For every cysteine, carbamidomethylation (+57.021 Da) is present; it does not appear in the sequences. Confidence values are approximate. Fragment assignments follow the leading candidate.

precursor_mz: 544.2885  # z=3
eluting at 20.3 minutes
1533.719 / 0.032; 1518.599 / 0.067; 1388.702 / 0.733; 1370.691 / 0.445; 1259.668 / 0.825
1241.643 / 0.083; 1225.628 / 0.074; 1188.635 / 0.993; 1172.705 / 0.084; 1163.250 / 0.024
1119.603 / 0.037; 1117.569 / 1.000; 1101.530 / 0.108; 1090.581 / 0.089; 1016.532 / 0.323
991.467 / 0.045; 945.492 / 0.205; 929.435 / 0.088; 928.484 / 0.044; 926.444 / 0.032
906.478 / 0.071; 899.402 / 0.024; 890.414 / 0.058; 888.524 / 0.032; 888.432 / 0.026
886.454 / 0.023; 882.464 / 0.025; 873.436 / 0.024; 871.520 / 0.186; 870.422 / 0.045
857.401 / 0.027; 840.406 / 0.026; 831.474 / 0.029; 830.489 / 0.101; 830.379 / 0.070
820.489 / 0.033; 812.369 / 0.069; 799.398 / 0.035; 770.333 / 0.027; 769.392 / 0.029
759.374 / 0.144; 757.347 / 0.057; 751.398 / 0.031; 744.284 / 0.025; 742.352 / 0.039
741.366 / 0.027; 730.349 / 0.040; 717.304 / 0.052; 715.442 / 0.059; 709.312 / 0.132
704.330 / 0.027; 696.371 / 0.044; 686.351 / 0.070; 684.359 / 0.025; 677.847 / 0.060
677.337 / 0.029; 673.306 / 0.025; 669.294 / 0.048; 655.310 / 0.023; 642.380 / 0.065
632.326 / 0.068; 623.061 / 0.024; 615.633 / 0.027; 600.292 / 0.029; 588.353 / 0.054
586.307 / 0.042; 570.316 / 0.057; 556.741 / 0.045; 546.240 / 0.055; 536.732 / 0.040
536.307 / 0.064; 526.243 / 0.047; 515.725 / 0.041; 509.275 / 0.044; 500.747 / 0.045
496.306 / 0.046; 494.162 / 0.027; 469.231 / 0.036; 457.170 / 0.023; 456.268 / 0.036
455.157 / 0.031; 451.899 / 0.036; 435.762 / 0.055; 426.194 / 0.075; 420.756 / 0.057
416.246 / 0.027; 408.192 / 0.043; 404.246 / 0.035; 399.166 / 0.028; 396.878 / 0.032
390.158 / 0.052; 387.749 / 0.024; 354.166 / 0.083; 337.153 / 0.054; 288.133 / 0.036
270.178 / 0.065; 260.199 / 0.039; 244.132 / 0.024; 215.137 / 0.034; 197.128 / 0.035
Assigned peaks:
1117.569  y10
1188.635  y11
1259.668  y12
1388.702  y13
1370.691  y13-H2O
1016.532  y9
945.492  y8
830.489  y7
354.166  b3-H2O
1241.643  y12-H2O
686.351  y13-NH3(2+)
715.442  y6
570.316  y5-NH3
928.484  y8-NH3
586.307  y11-NH3(2+)
260.199  y2
215.137  a2
751.398  y14(2+)
Likeliest peptide: EIEAATADDKNNVLK
Certainty: 0.90
Mods: none
Formula: C68H115N19O27
Theoretical neutral mass: 1629.8210 Da
Mass error: +13.9 ppm
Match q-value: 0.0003
Protein match: Glycine dehydrogenase (decarboxylating) (gcvP, A5FMT0)
Residues: 871-885
Measured neutral mass: 1629.844 Da

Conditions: Material from Flavobacterium johnsoniae was analysed. Digested with trypsin. Mass spectrometer used: timsTOF Pro.